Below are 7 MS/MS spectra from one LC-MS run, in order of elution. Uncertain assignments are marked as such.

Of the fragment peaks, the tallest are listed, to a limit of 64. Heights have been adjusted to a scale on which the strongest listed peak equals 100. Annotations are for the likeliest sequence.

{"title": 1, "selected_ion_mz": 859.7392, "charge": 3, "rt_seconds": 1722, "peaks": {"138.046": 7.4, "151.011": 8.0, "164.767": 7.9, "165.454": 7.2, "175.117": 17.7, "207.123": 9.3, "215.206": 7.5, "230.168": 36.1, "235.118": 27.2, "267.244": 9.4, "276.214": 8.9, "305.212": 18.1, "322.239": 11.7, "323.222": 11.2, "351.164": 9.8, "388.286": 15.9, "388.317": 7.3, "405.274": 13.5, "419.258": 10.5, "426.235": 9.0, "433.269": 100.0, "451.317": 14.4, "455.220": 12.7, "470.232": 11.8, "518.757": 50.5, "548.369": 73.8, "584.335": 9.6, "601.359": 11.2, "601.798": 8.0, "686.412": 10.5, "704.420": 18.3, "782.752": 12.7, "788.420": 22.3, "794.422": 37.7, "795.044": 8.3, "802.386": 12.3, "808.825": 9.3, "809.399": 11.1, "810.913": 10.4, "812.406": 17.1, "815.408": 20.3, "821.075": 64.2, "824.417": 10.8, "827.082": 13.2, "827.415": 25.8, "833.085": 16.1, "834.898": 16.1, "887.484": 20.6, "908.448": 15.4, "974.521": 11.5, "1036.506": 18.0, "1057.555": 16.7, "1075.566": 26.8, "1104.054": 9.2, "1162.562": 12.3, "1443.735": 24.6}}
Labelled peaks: [(451.317, "y1"), (548.369, "y2"), (470.232, "y5^2"), (1036.506, "y6"), (518.757, "y6^2"), (433.269, "b1"), (601.359, "b3"), (887.484, "b6"), (974.521, "b7"), (1075.566, "b8"), (704.420, "y4-98"), (584.335, "b3-17"), (1057.555, "b8-18"), (1443.735, "b12-98"), (405.274, "a1"), (827.082, "p-98^3"), (207.123, "int. PH-28"), (235.118, "int. PH"), (455.220, "int. PASAQ"), (305.212, "cleaved tag"), (827.415, "p-98^3+i")]
Ranking: {"[TMTpro]-QPASAQSTPSTT[Phospho]PHSS[Phospho]PK[TMTpro]": "35%", "[TMTpro]-QPASAQSTPS[Phospho]TTPHSS[Phospho]PK[TMTpro]": "30%", "[TMTpro]-QPASAQSTPST[Phospho]TPHSS[Phospho]PK[TMTpro]": "10%", "[TMTpro]-QPASAQSTPSTT[Phospho]PHS[Phospho]SPK[TMTpro]": "10%", "something unlisted": "15%"}
Observed mass: 2576.196 Da

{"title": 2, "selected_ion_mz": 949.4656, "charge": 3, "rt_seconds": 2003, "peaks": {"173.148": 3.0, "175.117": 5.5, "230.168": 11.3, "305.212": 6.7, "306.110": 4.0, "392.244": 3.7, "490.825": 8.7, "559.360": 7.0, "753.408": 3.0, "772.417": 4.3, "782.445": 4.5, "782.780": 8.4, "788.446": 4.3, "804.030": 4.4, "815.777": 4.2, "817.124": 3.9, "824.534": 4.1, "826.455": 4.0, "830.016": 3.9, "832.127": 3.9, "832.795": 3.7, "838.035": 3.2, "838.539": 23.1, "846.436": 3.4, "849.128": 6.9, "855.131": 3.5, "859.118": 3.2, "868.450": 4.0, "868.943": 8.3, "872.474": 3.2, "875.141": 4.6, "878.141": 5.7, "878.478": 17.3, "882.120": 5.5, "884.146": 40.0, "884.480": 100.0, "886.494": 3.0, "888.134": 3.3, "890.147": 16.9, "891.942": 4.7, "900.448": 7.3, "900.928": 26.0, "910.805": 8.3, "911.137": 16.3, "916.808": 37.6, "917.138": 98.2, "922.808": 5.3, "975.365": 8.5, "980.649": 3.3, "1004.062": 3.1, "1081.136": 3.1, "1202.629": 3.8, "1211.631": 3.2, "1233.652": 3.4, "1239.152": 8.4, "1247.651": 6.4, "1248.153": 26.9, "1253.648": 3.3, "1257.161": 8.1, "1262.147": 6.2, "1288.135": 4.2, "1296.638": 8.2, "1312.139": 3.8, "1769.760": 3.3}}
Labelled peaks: [(392.244, "b1"), (824.534, "b2"), (980.649, "b3"), (490.825, "b3^2"), (804.030, "b6^2"), (306.110, "y3-98"), (975.365, "y9-98"), (838.539, "b7-98^2"), (916.808, "p-98^3"), (305.212, "cleaved tag"), (917.138, "p-98^3+i")]
Ranking: {"[TMTpro]-SK[TMTpro]RPPK[TMTpro]S[Phospho]PEEEGQMS[Phospho]S": "85%", "[TMTpro]-SK[TMTpro]RPPK[TMTpro]S[Phospho]PEEEGQMSS[Phospho]": "5%"}
Molecular formula: C96[13C]21H197N25[15N]6O43P2S
Observed mass: 2845.375 Da
Order not shown by the fragments: P4-K6, S7-S16

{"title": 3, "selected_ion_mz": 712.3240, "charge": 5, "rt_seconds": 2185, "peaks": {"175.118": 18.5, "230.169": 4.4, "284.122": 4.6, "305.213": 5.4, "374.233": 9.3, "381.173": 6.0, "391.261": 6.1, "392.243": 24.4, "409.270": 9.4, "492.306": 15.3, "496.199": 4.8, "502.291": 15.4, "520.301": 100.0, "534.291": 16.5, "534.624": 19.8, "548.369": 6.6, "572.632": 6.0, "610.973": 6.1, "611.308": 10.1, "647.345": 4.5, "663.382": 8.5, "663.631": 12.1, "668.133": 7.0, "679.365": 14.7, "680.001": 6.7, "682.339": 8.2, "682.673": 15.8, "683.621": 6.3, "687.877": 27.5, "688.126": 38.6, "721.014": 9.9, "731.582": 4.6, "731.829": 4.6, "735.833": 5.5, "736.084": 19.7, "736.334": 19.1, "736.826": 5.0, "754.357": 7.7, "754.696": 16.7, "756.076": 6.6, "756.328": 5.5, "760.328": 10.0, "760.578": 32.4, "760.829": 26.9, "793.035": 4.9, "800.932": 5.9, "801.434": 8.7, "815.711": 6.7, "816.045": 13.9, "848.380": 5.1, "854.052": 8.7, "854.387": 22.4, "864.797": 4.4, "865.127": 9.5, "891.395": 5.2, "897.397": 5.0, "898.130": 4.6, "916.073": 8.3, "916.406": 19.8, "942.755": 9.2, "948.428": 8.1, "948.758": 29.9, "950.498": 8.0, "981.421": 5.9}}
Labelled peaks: [(175.118, "y1"), (950.498, "y8"), (679.365, "y12^2"), (800.932, "y14^2"), (534.291, "y14^3"), (572.632, "y15^3"), (610.973, "y16^3"), (682.339, "y18^3"), (754.357, "y20^3"), (392.243, "b1"), (520.301, "b2"), (502.291, "b2-18"), (492.306, "a2"), (284.122, "int. PGE"), (381.173, "int. PPGE"), (496.199, "int. PPGED"), (647.345, "int. PAEVHL"), (305.213, "cleaved tag"), (534.624, "y14^3+i"), (611.308, "y16^3+i"), (682.673, "y18^3+i"), (754.696, "y20^3+i"), (801.434, "y14^2+i")]
Ranking: {"[TMTpro]-SQPPGEDS[Phospho]DTDVDDDSRPPGRPAEVHLER": "70%", "[TMTpro]-SQPPGEDSDT[Phospho]DVDDDSRPPGRPAEVHLER": "20%"}
Observed mass: 3556.584 Da

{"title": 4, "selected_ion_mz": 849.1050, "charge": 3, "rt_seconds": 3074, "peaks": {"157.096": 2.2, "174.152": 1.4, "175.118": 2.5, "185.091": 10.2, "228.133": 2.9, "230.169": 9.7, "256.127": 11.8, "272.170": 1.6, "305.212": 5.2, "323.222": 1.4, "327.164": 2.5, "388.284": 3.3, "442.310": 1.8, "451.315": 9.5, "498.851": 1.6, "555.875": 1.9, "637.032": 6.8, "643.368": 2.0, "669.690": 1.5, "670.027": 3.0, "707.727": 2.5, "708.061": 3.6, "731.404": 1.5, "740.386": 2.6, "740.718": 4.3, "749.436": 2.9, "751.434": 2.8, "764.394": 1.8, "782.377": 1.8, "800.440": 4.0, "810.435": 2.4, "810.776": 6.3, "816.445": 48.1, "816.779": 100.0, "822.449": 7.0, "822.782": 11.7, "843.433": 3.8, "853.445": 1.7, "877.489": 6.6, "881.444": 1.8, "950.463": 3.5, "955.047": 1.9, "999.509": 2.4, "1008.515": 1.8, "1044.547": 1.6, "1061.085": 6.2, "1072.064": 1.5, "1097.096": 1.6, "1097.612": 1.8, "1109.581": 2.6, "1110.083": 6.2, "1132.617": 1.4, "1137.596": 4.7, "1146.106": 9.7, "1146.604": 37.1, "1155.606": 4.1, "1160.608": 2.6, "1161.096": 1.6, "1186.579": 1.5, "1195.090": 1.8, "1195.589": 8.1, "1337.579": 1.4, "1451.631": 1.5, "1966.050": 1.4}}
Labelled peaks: [(451.315, "y1"), (442.310, "y2^2"), (498.851, "y3^2"), (555.875, "y4^2"), (749.436, "y7^2"), (1110.083, "y13^2"), (185.091, "b2"), (256.127, "b3"), (327.164, "b4"), (782.377, "b8"), (881.444, "b9"), (955.047, "y11-98^2"), (1061.085, "y13-98^2"), (950.463, "b10-98"), (1337.579, "b13-98"), (1451.631, "b14-98"), (157.096, "a2"), (228.133, "a3"), (853.445, "a9"), (816.445, "p-98^3"), (843.433, "p-17^3"), (305.212, "cleaved tag"), (816.779, "p-98^3+i")]
Ranking: {"[Acetyl]-AAAAPDSRVS[Phospho]EEENLK[TMTpro]K[TMTpro]": "98%"}
Molecular formula: C93[13C]14H180N25[15N]4O39P
Observed mass: 2544.293 Da
Order not shown by the fragments: A1-A2, P5-R8

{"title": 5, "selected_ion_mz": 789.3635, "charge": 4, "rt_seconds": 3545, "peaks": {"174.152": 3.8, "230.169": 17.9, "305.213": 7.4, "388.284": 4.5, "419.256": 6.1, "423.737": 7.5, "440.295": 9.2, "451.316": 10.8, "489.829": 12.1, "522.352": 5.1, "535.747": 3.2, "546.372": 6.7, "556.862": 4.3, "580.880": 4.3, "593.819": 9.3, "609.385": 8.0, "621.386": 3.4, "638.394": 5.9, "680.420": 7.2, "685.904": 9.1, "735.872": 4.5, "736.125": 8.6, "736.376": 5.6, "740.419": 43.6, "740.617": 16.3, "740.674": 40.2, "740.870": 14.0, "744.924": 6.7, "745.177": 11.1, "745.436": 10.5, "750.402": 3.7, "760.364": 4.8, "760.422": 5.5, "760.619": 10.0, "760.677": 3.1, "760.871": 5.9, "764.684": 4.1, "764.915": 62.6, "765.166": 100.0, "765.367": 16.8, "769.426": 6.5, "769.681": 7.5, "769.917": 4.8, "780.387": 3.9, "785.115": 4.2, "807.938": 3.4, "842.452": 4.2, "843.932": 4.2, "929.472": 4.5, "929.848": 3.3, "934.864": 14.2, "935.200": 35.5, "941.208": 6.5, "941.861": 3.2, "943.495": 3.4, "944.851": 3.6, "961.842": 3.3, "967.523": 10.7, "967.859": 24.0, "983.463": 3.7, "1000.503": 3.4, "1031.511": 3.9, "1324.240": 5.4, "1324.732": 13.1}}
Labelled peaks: [(451.316, "y1"), (419.256, "y4^2"), (593.819, "y7^2"), (750.402, "y10^2"), (929.472, "y13^2"), (760.422, "b4-17"), (423.737, "b5-98^2"), (983.463, "b6-18"), (535.747, "b7-98^2"), (305.213, "cleaved tag")]
Ranking: {"[TMTpro]-QTRSS[Phospho]GS[Phospho]ETEQVVDFSDRETK[TMTpro]": "50%", "[TMTpro]-QTRS[Phospho]SGS[Phospho]ETEQVVDFSDRETK[TMTpro]": "15%", "[TMTpro]-QT[Phospho]RSSGS[Phospho]ETEQVVDFSDRETK[TMTpro]": "10%", "something unlisted": "25%"}
Observed mass: 3153.425 Da

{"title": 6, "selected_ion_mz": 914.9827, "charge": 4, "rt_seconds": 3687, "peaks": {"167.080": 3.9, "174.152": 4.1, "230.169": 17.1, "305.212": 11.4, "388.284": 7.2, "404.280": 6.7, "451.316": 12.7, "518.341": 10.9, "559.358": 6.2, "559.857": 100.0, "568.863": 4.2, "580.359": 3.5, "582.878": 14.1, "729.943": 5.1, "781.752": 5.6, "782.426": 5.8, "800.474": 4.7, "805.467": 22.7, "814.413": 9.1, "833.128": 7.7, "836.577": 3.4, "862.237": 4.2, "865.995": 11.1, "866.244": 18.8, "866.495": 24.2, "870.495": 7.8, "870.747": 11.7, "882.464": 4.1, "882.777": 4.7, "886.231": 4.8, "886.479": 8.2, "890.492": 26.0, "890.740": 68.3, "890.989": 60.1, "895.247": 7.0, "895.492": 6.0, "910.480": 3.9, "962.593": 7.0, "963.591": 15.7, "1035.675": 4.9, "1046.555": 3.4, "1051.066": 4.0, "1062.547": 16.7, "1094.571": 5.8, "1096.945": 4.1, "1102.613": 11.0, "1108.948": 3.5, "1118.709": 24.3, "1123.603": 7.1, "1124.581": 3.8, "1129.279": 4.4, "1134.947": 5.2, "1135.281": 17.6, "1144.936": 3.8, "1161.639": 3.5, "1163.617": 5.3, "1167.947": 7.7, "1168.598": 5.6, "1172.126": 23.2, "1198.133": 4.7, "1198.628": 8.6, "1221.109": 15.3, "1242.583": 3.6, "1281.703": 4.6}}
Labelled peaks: [(451.316, "y1"), (580.359, "y2"), (805.467, "y4"), (1062.547, "y6"), (1221.109, "y17^2"), (814.413, "y17^3"), (404.280, "b1"), (836.577, "b2"), (1035.675, "b4"), (518.341, "b4^2"), (1046.555, "y14-98^2"), (1123.603, "y16-98^2"), (1172.126, "y17-98^2"), (1118.709, "b5-98"), (559.857, "b5-98^2"), (890.492, "p-98^4"), (910.480, "p-18^4"), (305.212, "cleaved tag"), (890.740, "p-98^4+i"), (890.989, "p-98^4+2i")]
Ranking: {"[TMTpro]-VK[TMTpro]AQT[Phospho]PPGPSLSGSK[TMTpro]S[Phospho]PC[Carbamidomethyl]PQEK[TMTpro]": "65%", "[TMTpro]-VK[TMTpro]AQT[Phospho]PPGPSLS[Phospho]GSK[TMTpro]SPC[Carbamidomethyl]PQEK[TMTpro]": "10%", "[TMTpro]-VK[TMTpro]AQT[Phospho]PPGPSLSGS[Phospho]K[TMTpro]SPC[Carbamidomethyl]PQEK[TMTpro]": "10%", "[TMTpro]-VK[TMTpro]AQT[Phospho]PPGPS[Phospho]LSGSK[TMTpro]SPC[Carbamidomethyl]PQEK[TMTpro]": "10%"}
Observed mass: 3655.902 Da

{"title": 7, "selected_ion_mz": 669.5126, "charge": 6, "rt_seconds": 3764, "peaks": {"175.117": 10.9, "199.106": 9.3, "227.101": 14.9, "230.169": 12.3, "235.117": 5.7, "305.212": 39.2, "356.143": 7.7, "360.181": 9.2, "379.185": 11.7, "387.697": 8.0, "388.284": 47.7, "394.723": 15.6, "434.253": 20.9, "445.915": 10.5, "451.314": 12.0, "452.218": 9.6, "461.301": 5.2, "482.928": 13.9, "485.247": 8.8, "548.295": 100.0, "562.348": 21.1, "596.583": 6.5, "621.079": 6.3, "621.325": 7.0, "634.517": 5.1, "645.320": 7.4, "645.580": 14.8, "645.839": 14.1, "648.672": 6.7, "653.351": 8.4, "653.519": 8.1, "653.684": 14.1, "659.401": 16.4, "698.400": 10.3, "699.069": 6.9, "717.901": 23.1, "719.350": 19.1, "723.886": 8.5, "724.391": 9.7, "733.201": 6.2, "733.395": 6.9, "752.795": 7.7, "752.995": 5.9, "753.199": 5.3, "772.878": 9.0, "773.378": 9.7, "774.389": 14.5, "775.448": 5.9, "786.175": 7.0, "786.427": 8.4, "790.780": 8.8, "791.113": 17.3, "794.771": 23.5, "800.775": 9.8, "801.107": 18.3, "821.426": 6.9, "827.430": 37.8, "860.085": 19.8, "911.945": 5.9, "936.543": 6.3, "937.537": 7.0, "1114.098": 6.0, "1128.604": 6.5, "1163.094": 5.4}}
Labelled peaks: [(175.117, "y1"), (485.247, "y3"), (719.350, "y5"), (360.181, "y5^2"), (772.878, "y9^2"), (860.085, "y15^3"), (434.253, "b1"), (548.295, "b2"), (774.389, "b4"), (717.901, "b7^2"), (698.400, "b10^3"), (723.886, "y9-98^2"), (356.143, "int. PEE"), (659.401, "int. PEK[TMTpro]"), (305.212, "cleaved tag"), (724.391, "y9-98^2+i"), (773.378, "y9^2+i")]
Ranking: {"[TMTpro]-ENPEEK[TMTpro]VPEK[TMTpro]PPT[Phospho]PK[TMTpro]ES[Phospho]PHFYR": "90%"}
Molecular formula: C151[13C]28H281N35[15N]8O55P2
Observed mass: 4011.032 Da
Order not shown by the fragments: P3-E4, E5-V7, P8-K10, P11-T13, P14-S17, P18-H19, F20-Y21

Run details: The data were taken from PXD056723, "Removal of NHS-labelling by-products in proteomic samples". Organisms in this study: Homo sapiens and Bos taurus. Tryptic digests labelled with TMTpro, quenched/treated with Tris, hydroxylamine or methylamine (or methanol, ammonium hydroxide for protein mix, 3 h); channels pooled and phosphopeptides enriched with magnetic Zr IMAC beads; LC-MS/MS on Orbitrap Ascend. The sample: strain: Expi293; material: cell line tryptic peptides; treatment: pooled quench conditions; extract: phosphopeptide enriched (Zr IMAC); pooled channels: Tris, hydroxylamine, methylamine quench. Proteins were digested with trypsin. Instrument and fragmentation method: Orbitrap Ascend, HCD.